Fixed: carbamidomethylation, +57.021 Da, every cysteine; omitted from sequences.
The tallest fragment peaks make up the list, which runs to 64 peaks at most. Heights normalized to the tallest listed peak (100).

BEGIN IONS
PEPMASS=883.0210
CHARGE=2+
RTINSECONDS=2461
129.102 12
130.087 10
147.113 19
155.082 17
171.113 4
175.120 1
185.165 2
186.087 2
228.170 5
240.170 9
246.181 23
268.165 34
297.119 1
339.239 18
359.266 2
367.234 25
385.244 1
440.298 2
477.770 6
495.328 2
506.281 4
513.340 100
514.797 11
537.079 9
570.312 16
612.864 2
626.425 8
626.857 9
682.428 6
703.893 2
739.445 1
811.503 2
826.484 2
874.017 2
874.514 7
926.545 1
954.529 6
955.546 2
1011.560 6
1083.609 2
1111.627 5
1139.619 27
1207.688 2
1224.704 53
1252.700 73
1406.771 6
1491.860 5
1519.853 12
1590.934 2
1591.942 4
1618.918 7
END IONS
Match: VALRELGSQGQIPGLVK (0.99)
Modified residues: none | From protein: Small ribosomal subunit protein uS14 (rpsN, Q9A8U0) | Position in protein: 82-98 | Measured neutral mass: 1764.027 Da | Order not shown by the fragments: V1-A2, L3-R4, E5-L6, P13-G14
Ions assigned: 129.102 is y1-H2O, 130.087 is y1-NH3, 147.113 is y1, 155.082 is internal PG, 171.113 is b2, 186.087 is internal QG, 228.170 is y2-H2O, 246.181 is y2, 268.165 is internal IPG, 359.266 is y3, 367.234 is internal PGLV, 440.298 is b4, 477.770 is b9 2+, 506.281 is b10 2+, 513.340 is y5, 570.312 is b11 2+, 626.425 is y6, 626.857 is b12 2+, 682.428 is b6, 703.893 is b14 2+, 739.445 is b7, 811.503 is y8, 826.484 is b8, 874.017 is p-H2O 2+, 874.514 is p-NH3 2+, 926.545 is a9, 954.529 is b9, 1011.560 is b10, 1083.609 is y11, 1111.627 is a11, 1139.619 is b11, 1224.704 is a12, 1252.700 is b12, 1406.771 is b14, 1491.860 is a15, 1519.853 is b15, 1590.934 is a16, 1618.918 is b16

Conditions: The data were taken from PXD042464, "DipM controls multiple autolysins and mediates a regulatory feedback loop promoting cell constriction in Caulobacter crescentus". The sample under study is from Caulobacter vibrioides. Sample details: strain: NA1000 derivative; material: cells; extract: anti-FLAG co-immunoprecipitation after formaldehyde crosslinking. The digest was prepared with trypsin. Instrument used: Q Exactive Plus. Fragmentation used: HCD.